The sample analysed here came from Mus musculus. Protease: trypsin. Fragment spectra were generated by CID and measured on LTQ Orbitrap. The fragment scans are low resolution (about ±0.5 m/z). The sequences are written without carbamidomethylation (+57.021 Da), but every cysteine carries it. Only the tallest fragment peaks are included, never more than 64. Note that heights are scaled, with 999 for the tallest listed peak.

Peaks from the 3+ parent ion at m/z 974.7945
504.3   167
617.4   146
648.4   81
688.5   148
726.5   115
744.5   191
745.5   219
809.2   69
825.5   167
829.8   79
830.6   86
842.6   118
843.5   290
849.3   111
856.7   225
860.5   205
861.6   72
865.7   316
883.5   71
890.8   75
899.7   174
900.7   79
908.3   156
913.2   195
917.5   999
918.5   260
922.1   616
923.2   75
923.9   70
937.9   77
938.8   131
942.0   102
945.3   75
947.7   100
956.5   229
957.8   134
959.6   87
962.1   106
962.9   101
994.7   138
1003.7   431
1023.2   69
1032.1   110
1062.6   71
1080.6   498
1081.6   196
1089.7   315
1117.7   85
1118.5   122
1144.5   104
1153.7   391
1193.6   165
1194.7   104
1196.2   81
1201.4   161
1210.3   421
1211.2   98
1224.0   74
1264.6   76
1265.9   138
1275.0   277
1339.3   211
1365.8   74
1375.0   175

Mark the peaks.
504.3  y4
617.4  y5
688.5  y6
745.5  y7
860.5  y8
917.5  y9
1080.6  y10
1193.6  y11
1264.6  y12
829.8  b15(2+)
865.7  b16(2+)
922.1  b17(2+)
1003.7  b18(2+)
1032.1  b19(2+)
1089.7  b20(2+)
1153.7  b22(2+)
1210.3  b23(2+)
1339.3  b25(2+)
1375.0  b26(2+)
1062.6  y10-H2O
913.2  b17-H2O(2+)
994.7  b18-H2O(2+)
1023.2  b19-H2O(2+)
1144.5  b22-H2O(2+)
856.7  b16-H2O(2+) or y16(2+)
861.6  y8 isotope
918.5  y9 isotope
1081.6  y10 isotope
1194.7  y11 isotope

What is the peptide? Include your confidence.
LADWIHSSGGWAEFTALYGDGALEEAR
Confidence: 0.99